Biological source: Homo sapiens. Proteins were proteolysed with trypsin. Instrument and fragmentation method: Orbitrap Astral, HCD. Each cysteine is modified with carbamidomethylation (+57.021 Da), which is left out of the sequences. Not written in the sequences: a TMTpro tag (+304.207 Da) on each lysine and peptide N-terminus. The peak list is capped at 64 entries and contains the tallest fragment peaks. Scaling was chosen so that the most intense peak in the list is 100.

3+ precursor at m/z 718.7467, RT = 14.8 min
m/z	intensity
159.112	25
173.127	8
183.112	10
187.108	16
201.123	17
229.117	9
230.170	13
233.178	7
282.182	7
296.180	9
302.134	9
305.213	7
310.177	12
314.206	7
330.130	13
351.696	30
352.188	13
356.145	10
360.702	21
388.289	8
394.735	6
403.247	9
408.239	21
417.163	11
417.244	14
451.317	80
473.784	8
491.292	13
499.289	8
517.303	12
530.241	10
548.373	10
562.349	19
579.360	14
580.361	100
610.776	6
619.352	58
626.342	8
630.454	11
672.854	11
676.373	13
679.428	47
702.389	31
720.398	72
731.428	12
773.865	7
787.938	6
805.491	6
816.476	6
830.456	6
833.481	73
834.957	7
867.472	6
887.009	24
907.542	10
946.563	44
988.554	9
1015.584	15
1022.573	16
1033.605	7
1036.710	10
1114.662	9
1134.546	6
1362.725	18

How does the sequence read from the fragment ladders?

With m/z 718.7467 and charge 3+, the precursor has a neutral mass of 2153.218 Da.

In the y series, reading runs from the C-terminus and begins at water plus a proton (19.018):
y1 451.317: +432.299 = K(+304.21)
y2 580.361: +129.044 = E
y3 679.428: +99.067 = V
y5 907.542: +228.114 = a gap that could be D + L/I, or E + V
y6 1022.573: +115.031 = D
From the last y ion up to MH+: 1131.65 = a gap of unknown composition

Series: b; read from: N-terminus; start: a proton (1.007):
b1 491.292: +490.285 = W with the terminal +304.21
b2 619.352: +128.060 = Q
b3 720.398: +101.046 = T
b4 833.481: +113.083 = L/I
b5 946.563: +113.082 = L/I
b6 1033.605: +87.042 = S
b? 1362.725: +329.120 = a gap of unknown composition

Given the precursor mass, the b ion at 1033.605 and the y ion at 1022.573 break bonds that are 99.05 apart: V
Given the precursor mass, the b ion at 1362.725 and the y ion at 907.542 break bonds that are 115.03 apart: D
Given the precursor mass, the b ion at 1362.725 and the y ion at 679.428 break bonds that are 113.08 apart: L/I

The match is the peptide WQTLLSVDDLVEK. Its calculated mass is 2153.223 Da. The masses do not tell L from I, so that choice is not read from the ladders.

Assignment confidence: confident, 99%
Peak assignments: 159.11 (int SV-28), 173.13 (int LS-28), 183.11 (int LS-18), 187.11 (int SV), 201.12 (int LS), 229.12 (int DL), 302.13 (int SVD), 305.21 (whole tag), 314.21 (int LLS), 330.13 (int VDD), 417.16 (int SVDD), 451.32 (y1), 491.29 (b1), 562.35 (y2-18), 580.36 (y2), 619.35 (b2), 679.43 (y3), 702.39 (b3-18), 720.40 (b3), 805.49 (a4), 833.48 (b4), 907.54 (y5), 946.56 (b5), 1015.58 (b6-18), 1022.57 (y6), 1033.61 (b6), 1114.66 (b7-18), 1362.73 (b9)